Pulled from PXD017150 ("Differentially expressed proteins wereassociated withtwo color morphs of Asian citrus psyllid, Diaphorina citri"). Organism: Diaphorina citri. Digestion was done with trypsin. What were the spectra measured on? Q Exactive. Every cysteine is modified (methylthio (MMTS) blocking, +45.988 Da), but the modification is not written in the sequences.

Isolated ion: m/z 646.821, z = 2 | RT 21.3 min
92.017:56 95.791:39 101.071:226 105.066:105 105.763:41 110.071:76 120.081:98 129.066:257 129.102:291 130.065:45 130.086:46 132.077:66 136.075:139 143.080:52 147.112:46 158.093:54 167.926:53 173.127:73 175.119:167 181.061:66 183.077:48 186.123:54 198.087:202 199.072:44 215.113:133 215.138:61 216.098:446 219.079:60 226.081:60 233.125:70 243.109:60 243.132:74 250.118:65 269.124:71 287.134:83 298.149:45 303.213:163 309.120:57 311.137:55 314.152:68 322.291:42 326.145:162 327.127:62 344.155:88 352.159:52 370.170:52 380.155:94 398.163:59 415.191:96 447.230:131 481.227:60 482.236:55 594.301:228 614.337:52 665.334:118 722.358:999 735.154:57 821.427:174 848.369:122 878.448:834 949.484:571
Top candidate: GASQAGVGAFGNTR, probability 99%
Modified residues: none
Elemental formula: C53H85N19O19
Calculated monoisotopic mass: 1291.6269 Da
Share of listed intensity explained: 64%
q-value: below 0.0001
Taxon: Diaphorina citri
Observed mass: 1291.627 Da
Residues whose order the peaks leave open: G1-A2, G11-T13
Fragment annotation: y7 at 722.36 | y9 at 878.45 | y10 at 949.48 | b3 at 216.10 | b2 at 129.07 | y5 at 594.30 | a2 at 101.07 | b3-H2O at 198.09 | y8 at 821.43 | y1 at 175.12 | b4-H2O at 326.15 | y4 at 447.23 | y6 at 665.33 | imm F at 120.08 | b5 at 415.19 | b4 at 344.16 | int ASQ at 287.13 | int ASQ-H2O at 269.12 | b4-NH3 at 327.13 | b5-NH3 at 398.16 | y1-NH3 at 158.09